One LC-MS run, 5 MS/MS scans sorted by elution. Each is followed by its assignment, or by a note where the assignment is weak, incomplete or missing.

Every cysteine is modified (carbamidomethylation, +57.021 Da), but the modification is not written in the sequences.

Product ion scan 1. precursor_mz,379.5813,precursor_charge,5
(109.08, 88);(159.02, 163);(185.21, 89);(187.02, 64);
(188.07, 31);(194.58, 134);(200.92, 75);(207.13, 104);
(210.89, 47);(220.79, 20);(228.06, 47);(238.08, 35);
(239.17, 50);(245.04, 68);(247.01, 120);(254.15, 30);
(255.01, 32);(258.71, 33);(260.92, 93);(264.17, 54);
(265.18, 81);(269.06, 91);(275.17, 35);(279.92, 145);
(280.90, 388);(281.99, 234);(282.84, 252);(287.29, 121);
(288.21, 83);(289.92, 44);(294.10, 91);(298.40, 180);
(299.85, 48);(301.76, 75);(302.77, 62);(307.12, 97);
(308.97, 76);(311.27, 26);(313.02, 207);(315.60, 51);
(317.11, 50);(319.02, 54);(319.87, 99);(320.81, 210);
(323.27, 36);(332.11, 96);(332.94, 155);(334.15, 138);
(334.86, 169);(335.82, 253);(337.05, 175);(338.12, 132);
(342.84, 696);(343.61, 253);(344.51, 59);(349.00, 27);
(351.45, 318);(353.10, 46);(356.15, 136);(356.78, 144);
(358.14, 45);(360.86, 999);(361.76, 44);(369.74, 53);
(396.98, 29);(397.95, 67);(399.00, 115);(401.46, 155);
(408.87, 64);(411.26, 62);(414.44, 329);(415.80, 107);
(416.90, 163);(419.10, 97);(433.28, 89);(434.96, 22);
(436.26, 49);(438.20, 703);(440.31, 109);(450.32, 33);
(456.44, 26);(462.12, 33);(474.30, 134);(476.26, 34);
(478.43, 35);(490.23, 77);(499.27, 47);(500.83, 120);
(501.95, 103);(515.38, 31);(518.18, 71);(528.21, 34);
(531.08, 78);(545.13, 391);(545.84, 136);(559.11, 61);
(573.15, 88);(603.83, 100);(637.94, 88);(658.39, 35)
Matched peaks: no assignments
Proposed peptides: no confident match

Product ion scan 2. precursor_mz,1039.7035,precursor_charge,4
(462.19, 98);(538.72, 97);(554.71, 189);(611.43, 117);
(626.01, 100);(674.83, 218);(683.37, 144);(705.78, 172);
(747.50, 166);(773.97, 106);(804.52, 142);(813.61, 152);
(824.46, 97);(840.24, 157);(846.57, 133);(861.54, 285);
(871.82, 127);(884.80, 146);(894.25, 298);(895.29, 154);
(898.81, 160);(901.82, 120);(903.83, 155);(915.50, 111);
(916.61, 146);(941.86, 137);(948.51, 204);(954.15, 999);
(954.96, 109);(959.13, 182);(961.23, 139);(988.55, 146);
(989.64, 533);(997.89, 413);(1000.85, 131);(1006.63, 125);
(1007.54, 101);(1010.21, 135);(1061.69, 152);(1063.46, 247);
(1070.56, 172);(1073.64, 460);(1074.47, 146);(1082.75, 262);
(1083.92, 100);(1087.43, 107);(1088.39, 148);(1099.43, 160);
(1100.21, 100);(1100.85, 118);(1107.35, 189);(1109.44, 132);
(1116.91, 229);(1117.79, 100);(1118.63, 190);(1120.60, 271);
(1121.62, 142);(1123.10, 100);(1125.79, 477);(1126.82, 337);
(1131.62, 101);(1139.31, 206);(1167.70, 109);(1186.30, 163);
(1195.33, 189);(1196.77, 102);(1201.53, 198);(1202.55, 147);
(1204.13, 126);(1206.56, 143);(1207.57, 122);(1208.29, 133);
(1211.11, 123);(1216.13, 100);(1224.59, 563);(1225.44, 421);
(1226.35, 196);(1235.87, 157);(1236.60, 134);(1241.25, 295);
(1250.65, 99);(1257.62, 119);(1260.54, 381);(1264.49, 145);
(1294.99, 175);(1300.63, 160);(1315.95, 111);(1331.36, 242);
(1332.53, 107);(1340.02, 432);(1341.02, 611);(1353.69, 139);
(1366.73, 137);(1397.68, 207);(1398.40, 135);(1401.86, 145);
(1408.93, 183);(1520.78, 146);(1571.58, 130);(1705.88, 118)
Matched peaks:
mz,ion
747.50,y6
804.52,y7
861.54,y8
948.51,y9
1063.46,y10
1120.60,y11
954.15,y18 2+
1340.02,y25 2+
1131.62,b9
683.37,b11 2+
997.89,b17 2+
1061.69,b18 2+
1125.79,b19 2+
1121.62,y11 13C
Proposed peptides:
#1 QLYDHMIDDSM[+15.9949]ICAGNLQKPGQDTCQGDSGGPLTCEK, 0.90
#2 QLYDHM[+15.9949]IDDSMICAGNLQKPGQDTCQGDSGGPLTCEK, 0.10

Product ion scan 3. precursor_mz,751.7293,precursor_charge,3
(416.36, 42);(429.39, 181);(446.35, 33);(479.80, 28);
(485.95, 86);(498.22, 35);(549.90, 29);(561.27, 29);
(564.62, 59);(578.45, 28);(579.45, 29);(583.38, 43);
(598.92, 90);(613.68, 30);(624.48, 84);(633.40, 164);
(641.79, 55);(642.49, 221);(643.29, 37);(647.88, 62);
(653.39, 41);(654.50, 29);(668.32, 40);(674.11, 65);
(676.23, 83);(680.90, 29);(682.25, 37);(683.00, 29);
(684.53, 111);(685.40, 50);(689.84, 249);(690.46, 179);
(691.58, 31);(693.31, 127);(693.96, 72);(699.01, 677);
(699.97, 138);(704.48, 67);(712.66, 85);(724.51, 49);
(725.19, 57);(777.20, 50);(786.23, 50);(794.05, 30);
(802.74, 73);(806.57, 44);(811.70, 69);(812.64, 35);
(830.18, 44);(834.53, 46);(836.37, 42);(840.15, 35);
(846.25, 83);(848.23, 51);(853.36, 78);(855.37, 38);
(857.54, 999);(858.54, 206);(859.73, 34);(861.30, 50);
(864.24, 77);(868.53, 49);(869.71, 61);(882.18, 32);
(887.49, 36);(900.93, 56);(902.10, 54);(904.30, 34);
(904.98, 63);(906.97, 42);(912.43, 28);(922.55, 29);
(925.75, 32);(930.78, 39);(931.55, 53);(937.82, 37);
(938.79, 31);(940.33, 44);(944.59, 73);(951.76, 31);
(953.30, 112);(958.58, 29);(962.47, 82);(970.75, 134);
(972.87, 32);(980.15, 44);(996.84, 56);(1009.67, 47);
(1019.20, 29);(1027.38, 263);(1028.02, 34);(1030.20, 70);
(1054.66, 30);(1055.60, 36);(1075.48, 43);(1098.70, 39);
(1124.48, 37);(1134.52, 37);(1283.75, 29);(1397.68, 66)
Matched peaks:
mz,ion
857.54,y7
429.39,y7 2+
970.75,y8
485.95,y8 2+
846.25,y14 2+
693.31,b6
806.57,b7
953.30,b8
642.49,b11 2+
699.01,b12 2+
633.40,b11-H2O 2+
689.84,b12-H2O 2+
858.54,y7 13C
Proposed peptides:
#1 AVDLYMLFNSELALVNRER, 0.90

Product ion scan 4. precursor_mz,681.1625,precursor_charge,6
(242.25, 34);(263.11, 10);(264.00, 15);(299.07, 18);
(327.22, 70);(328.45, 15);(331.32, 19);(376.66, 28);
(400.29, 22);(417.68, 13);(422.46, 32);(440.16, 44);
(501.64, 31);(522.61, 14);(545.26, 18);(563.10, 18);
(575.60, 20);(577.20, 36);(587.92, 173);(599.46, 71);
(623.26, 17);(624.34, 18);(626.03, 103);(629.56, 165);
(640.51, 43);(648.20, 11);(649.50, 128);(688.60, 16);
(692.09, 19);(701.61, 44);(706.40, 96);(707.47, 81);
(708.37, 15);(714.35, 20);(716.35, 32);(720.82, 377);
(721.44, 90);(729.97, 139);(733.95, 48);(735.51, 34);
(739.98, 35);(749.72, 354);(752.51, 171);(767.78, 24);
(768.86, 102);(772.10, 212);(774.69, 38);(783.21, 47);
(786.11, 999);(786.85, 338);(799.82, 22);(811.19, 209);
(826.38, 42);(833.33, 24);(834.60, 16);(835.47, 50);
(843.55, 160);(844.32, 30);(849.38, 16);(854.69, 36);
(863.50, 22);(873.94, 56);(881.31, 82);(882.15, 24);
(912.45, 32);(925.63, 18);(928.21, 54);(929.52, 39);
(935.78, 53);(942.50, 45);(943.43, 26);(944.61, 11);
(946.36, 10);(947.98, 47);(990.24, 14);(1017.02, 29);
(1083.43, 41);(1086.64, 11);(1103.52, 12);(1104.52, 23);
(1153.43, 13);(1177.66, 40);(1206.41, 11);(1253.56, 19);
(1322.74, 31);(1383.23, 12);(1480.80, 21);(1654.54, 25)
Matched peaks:
mz,ion
881.31,y15 2+
327.22,b3
843.55,b7
942.50,b8
1083.43,b18 2+
1480.80,b26 2+
1104.52,y9-H2O
826.38,b7-NH3
706.40,y12-H2O 2+ or b12-H2O 2+
943.43,b8 13C
Proposed peptides:
#1 NLVINCEVFDPQEHENINGVPPHLGHPFHWGGHER, 0.90

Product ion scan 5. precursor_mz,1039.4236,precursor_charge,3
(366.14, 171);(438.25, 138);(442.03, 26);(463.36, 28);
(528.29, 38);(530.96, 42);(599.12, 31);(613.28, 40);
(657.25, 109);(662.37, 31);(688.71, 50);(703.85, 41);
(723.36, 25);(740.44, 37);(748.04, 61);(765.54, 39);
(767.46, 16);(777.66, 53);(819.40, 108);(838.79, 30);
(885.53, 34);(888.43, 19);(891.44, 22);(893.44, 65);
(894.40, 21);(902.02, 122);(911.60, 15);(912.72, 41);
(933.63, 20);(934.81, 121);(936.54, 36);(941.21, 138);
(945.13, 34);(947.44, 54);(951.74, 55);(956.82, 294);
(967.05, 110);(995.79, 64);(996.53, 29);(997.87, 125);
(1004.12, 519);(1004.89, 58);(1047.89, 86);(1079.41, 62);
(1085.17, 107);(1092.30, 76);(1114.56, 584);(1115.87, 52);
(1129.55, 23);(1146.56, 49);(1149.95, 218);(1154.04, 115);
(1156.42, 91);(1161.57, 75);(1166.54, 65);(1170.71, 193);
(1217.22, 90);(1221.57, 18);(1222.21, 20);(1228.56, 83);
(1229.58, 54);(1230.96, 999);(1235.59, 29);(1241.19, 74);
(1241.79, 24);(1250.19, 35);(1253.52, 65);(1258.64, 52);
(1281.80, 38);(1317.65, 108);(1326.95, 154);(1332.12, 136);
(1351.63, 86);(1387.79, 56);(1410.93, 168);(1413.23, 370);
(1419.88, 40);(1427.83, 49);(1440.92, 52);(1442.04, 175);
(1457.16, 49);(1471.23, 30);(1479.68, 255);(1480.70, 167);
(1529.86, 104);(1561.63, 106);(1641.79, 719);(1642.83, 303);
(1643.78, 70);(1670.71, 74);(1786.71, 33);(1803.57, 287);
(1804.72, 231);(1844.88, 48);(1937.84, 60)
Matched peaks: no assignments
Proposed peptides: unidentified

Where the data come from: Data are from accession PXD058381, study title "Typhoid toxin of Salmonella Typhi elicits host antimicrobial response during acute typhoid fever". Species: Homo sapiens. Plasma proteomics of human participants challenged with wild-type toxigenic or toxin-negative Salmonella Typhi, compared with uninfected baseline samples. The study asks which host proteins are released in response to typhoid toxin during bacteraemia. Recorded for this sample: material: blood plasma, immunodepleted of 14 abundant proteins. Proteins were proteolysed with trypsin. Recorded with CID fragmentation (instrument: LTQ Orbitrap Elite). Fragment tolerance: 0.5 m/z.